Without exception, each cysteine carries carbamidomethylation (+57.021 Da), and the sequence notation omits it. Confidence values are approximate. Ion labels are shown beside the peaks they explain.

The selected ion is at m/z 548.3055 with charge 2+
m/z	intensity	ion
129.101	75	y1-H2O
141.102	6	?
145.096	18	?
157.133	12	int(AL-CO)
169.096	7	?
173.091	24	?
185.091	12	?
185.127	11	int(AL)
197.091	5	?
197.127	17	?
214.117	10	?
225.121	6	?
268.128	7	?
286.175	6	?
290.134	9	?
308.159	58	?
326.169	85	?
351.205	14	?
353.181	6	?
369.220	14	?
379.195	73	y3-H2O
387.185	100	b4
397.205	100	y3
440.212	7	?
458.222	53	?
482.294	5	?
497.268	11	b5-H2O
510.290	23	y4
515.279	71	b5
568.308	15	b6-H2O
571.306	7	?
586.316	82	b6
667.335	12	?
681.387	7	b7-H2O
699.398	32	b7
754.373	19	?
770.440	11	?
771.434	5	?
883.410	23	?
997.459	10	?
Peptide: DALSKAIYSK (prob. 90%)
Modifications: none; Molecular formula: C49H82N12O16; Mass error: -0.7 ppm; Matched intensity: 57%; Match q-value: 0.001; From protein: Myosin motor domain-containing protein (hum-8, U4PBY2); Residues: 493-502; Protein's organism: Caenorhabditis elegans

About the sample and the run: The material is from Caenorhabditis elegans. Recorded for this sample: material: embryos; treatment: heat stress (26 °C); extract: GFP-Trap immunoprecipitation. Digestion enzyme: trypsin. Fragmentation: HCD; instrument: Orbitrap Exploris 480.